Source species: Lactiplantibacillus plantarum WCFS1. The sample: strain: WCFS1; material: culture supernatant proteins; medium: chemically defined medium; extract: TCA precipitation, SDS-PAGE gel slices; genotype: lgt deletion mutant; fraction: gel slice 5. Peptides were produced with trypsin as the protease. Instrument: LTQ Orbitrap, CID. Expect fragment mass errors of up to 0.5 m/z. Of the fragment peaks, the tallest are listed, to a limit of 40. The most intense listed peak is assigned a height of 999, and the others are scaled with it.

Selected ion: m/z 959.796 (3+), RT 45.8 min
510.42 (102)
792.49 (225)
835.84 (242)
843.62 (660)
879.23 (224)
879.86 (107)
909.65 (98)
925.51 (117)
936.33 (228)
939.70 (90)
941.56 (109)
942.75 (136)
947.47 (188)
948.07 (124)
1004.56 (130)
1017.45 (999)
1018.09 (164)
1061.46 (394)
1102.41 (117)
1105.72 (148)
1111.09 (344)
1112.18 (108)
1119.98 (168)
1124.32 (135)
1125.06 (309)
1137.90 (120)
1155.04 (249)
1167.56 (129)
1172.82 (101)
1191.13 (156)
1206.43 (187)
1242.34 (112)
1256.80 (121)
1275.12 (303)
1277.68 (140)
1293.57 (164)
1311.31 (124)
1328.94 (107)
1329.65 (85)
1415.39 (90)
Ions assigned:
- y9, 843.62
- y12, 1206.43
- y13, 1293.57
- y21++, 1111.09
- y24++, 1275.12
- b15++, 792.49
- b17++, 879.86
- b19++, 1017.45
- b20++, 1061.46
- b22++, 1155.04
- b24++, 1242.34
- b6-H2O, 510.42
Top hit: GGNVSIKDN(deam)DLKDILSSYLSTSSSSSSN isolated at M+1
Confidence: 85%
Alternatives: anything else (confidence 15%)
PTMs: deamidation on N9
Formula: C118H194N32O51
Calculated mass: 2875.3571 Da
Cleavages seen: 9 of 27
Source protein: Foldase protein PrsA 1 (prsA1, Q88X05)
Location: 271-298
Protein's organism: Lactiplantibacillus plantarum
Neutral mass: 2876.366 Da (M+1 peak)
Residues the ladder does not order: G1-V4, S5-K7, D8-L15, Y18-L19, T21-S22, S25-N28